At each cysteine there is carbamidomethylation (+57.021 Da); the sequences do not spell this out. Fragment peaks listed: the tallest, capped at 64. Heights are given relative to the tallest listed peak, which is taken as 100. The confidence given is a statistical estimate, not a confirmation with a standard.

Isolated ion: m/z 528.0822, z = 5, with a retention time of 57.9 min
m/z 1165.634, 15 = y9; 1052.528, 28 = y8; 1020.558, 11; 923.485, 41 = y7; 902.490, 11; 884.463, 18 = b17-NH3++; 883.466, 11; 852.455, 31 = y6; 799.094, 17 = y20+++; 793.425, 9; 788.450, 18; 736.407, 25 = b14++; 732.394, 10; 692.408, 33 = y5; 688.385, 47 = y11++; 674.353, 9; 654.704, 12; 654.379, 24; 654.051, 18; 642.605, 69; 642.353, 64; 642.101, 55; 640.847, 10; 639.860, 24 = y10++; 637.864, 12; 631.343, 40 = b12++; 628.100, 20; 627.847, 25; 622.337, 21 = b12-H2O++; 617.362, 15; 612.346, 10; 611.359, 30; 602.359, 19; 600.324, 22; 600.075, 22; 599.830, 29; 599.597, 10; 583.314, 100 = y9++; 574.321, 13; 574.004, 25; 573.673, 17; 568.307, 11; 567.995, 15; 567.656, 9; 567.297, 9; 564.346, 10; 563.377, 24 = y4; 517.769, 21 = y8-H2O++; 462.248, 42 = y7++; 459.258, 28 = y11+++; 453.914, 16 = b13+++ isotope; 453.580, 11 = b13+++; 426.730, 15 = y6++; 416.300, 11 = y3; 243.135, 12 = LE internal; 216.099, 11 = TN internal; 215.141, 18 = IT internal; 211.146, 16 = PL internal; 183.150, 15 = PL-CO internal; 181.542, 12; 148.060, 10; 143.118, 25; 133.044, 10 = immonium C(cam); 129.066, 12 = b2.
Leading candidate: AGITNLKKCSTSPLLEACEFLRK
Posterior probability: 99%
Mods: only the fixed ones
Chemical formula: C114H194N32O35S2
Theoretical neutral mass: 2635.3826 Da
Precursor error: -3.0 ppm
Matched intensity: 50%
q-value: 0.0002
Measured neutral mass: 2635.375 Da

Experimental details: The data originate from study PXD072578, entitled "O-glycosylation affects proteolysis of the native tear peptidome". The sample analysed here came from Homo sapiens. Proteolytic digestion was not part of the sample preparation. Peptides were fragmented with HCD and the spectra were recorded on Orbitrap Eclipse.